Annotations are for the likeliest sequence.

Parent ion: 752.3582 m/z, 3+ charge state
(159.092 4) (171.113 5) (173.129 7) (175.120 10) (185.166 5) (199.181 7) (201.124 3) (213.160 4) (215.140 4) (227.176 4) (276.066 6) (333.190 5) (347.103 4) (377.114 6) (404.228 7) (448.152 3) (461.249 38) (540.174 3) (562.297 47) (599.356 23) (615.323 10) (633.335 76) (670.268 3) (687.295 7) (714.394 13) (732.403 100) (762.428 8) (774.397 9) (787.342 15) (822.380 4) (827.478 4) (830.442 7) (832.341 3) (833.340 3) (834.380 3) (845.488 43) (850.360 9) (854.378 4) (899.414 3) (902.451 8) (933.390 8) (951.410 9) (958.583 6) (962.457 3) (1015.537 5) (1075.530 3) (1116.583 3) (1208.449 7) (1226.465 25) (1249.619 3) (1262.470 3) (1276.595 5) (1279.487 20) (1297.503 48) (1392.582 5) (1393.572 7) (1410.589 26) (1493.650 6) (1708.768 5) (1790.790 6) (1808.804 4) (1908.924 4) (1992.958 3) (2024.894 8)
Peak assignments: VA internal 171.113, y1+ 175.120, IV-CO internal 185.166, LI-CO internal 199.181, IV internal 213.160, b2+ 215.140, LI internal 227.176, C(cam)D internal 276.066, y3+ 333.190, C(cam)DA internal 347.103, TC(cam)D internal 377.114, y4+ 404.228, TC(cam)DA internal 448.152, y5+ 461.249, YTC(cam)D internal 540.174, y6+ 562.297, y7-H2O+ 615.323, y7+ 633.335, b7-NH3+ 670.268, b7+ 687.295, y8-H2O+ 714.394, y8+ 732.403, y9-H2O+ 827.478, b8-NH3+ 833.340, y9+ 845.488, b8+ 850.360, b9+ 951.410, b11-H2O+ 1208.449, b11+ 1226.465, b12-H2O+ 1279.487, b12+ 1297.503, b13-H2O+ 1392.582, b13-NH3+ 1393.572, b13+ 1410.589
Likeliest peptide: LTGDNGEYTC(cam)DALIVATGASAR - very high, 99%
PTMs: carbamidomethylation on C10 | Elemental formula: C93H151N27O36S | Precursor mass error: -0.4 ppm | Backbone bonds with an ion: 14 of 21 | Organism: Enterobacter cloacae | Measured neutral mass: 2254.053 Da | Order not fixed by the main ion series: L1-T2, G3-E7, C10-D11, S20-A21

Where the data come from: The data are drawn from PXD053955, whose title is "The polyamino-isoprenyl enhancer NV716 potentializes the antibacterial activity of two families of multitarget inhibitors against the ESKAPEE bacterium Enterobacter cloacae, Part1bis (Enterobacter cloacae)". The sample was sourced from Enterobacter cloacae. The enzyme used for digestion was trypsin. Source instrument: Q Exactive Plus. Peaks come from MaxQuant's processed lists, in which most multiply charged fragments are given as 1+.